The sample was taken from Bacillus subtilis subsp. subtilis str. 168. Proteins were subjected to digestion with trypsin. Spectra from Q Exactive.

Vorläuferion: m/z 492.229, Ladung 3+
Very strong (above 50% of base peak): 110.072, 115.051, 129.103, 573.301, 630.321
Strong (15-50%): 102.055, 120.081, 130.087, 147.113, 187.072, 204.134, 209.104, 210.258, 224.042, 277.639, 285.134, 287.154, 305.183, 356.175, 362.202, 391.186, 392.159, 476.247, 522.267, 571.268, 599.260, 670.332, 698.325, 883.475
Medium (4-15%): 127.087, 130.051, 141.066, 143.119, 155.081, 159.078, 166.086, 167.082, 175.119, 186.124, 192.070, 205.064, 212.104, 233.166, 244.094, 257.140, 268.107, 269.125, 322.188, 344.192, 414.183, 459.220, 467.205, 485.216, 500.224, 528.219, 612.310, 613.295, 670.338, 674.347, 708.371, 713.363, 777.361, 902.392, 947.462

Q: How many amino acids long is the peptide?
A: Residues: 15.

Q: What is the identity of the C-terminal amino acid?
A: Lysine [K].

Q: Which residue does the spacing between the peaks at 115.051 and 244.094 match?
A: The gap amounts to 129.043; the matching residue is glutamate (E) at residue mass 129.043.

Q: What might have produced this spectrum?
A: {"GGEFHAVM(ox)GPNGTGK": "almost certain"}

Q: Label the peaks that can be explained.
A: 102.06 is Imm-E, 110.07 is Imm-H, 115.05 is b2, 120.08 is Imm-F, 127.09 is internal GP-CO, 129.10 is y1-H2O, 130.09 is y1-NH3, 141.07 is internal GT-H2O, 147.11 is y1, 155.08 is internal GP, 159.08 is internal GT, 186.12 is y2-H2O, 187.07 is internal GE, 204.13 is y2, 205.06 is internal M(ox)G, 209.10 is internal HA, 212.10 is internal PN, 244.09 is b3, 257.14 is internal FH-CO, 269.13 is internal GPN, 285.13 is internal FH, 287.15 is y6++, 305.18 is y3, 344.19 is y4-H2O, 356.18 is internal FHA, 362.20 is y4, 414.18 is b8-H2O++, 459.22 is y5-NH3, 476.25 is y5, 485.22 is internal EFHA, 500.22 is b10++, 528.22 is b5, 571.27 is a6, 573.30 is y6, 599.26 is b6, 612.31 is y7-H2O, 613.30 is y7-NH3, 630.32 is y7, 670.33 is a7, 698.33 is b7, 713.36 is y8-CH4SO, 777.36 is y8, 902.39 is b9, 947.46 is y10

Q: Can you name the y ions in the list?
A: y1, y2, y3, y4, y5, y6, y7, y8 and y10.

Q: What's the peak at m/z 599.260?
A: Ion: b6. m/z: 599.260. Corresponds to the first 6 residues (GGEFHA), charge 1+.

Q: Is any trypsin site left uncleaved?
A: No missed cleavages.

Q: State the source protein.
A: Vegetative protein 296 (sufC, P80866), residues 30 to 44.